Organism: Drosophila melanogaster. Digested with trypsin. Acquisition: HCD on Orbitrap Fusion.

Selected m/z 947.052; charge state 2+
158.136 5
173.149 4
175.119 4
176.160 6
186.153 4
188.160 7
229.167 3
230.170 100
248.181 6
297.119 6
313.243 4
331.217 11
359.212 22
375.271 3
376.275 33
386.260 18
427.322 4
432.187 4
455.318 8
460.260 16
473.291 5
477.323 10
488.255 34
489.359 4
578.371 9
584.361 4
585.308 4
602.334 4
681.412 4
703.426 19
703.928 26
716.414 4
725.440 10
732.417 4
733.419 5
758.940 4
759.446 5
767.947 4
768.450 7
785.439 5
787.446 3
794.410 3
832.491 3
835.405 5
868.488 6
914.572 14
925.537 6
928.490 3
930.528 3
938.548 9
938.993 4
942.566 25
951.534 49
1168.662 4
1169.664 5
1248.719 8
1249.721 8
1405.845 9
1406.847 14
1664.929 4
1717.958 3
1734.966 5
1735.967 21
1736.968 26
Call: (+229.16)-EEPK(+229.16)PEFTTK(+229.16)
P(correct): 99%
Alternative assignments: none
Modifications: a TMT 6/10/11-plex tag on the N-terminus, a TMT 6/10/11-plex tag on K4 and a TMT 6/10/11-plex tag on K10; Molecular formula: C78[13C]12H144N15[15N]3O25; Monoisotopic mass: 1892.0864 Da
Peak labels:
| m/z | ion |
|---|---|
| 230.170 | cleaved tag |
| 331.217 | a(1) |
| 359.212 | b(1) |
| 376.275 | y(1) |
| 427.322 | int(PK(+229.16)-CO) |
| 455.318 | int(PK(+229.16)) |
| 460.260 | a(2) |
| 477.323 | y(2) |
| 488.255 | b(2) |
| 578.371 | y(3) |
| 584.361 | int(EPK(+229.16)) |
| 585.308 | b(3) |
| 681.412 | int(EPK(+229.16)P) |
| 703.426 | y(8)++ |
| 703.928 | y(8)++ isotope |
| 725.440 | y(4) |
| 758.940 | y(9)-H2O++ |
| 759.446 | y(9)-H2O++ isotope |
| 767.947 | y(9)++ |
| 768.450 | y(9)++ isotope |
| 914.572 | a(4) |
| 925.537 | b(4)-NH3 |
| 942.566 | b(4) |
| 951.534 | y(6) |
| 1168.662 | b(6) |
| 1169.664 | b(6) isotope |
| 1405.845 | y(8) |
| 1406.847 | y(8) isotope |